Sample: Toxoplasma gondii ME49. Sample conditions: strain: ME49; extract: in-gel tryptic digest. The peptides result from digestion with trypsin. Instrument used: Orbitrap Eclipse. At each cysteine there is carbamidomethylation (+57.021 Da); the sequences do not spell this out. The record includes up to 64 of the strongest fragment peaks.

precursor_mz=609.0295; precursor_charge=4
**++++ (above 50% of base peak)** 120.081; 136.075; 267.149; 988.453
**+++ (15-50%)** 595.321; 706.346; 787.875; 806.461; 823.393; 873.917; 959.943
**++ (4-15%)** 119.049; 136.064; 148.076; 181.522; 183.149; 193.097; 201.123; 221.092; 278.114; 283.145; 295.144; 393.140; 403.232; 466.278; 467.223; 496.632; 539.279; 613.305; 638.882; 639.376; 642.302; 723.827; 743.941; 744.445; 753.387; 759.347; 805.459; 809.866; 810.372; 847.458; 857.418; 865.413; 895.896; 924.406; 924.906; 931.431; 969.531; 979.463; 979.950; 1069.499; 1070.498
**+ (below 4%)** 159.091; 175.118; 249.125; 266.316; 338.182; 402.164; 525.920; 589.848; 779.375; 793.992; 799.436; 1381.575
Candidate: FFYGGDTAYWRPDFDEYRK
Confidence: confident
Competing matches: n/a
Modifications: none; Calculated monoisotopic mass: 2432.0862 Da; Precursor error: +1.1 ppm; Matched intensity: 67%; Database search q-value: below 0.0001; Protein: N-acyl-phosphatidylethanolamine-hydrolyzing phospholipase D family protein (TGME49_320490, A0A125YX08); Location: 661-679; Organism: Toxoplasma gondii; Measured neutral mass: 2432.089 Da; Residues whose order the peaks leave open: P12-D13, F14-D15, Y17-K19
Peak assignments: 120.081 Imm-F, 136.075 Imm-Y, 267.149 a2, 988.453 y16^2+, 787.875 y11^2+, 823.393 y12^2+, 873.917 y13^2+, 706.346 y10^2+, 959.943 y15^2+, 595.321 y4, 295.144 b2, 857.418 y6, 1070.498 y8 M+1, 1069.499 y8, 221.092 int. YG, 466.278 y3, 931.431 y14^2+, 613.305 y9^2+, 193.097 int. YG-28, 393.140 int. YGGD, 278.114 int. YGG, 159.091 Imm-W